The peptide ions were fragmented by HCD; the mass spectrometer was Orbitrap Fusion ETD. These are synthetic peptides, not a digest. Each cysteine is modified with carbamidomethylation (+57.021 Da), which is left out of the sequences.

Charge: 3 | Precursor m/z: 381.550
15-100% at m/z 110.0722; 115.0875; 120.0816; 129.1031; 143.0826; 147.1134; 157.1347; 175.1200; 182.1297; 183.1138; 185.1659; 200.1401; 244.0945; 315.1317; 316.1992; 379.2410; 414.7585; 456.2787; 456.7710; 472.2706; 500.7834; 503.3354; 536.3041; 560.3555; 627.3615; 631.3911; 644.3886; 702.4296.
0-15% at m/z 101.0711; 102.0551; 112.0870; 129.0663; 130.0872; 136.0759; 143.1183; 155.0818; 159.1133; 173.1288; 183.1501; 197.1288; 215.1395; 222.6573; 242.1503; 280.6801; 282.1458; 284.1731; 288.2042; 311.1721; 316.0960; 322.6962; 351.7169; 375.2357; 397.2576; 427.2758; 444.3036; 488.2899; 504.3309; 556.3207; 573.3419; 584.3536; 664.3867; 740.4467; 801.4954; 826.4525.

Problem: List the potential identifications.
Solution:
1) AAGDAIAEIRR: 0.99

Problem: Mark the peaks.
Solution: {"101.0711": "int AG-CO", "102.0551": "imm E", "112.0870": "imm R-NH3", "115.0875": "a2", "129.0663": "int AG", "143.0826": "b2", "175.1200": "y1", "222.6573": "y3++", "244.0945": "int AGD", "315.1317": "b4", "322.6962": "y5++", "379.2410": "y6++", "414.7585": "y7++", "427.2758": "y3-NH3", "444.3036": "y3", "472.2706": "y8++", "500.7834": "y9++", "536.3041": "y10++", "556.3207": "y4-NH3", "627.3615": "y5-NH3", "644.3886": "y5", "740.4467": "y6-NH3"}

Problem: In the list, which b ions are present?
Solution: b2 and b4.

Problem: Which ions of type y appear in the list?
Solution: y1, y3, y5, y6, y7, y8, y9 and y10.

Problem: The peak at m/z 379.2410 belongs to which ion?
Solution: The signal at m/z 379.2410 is annotated y6++: the last 6 residues (IAEIRR), charge 2+.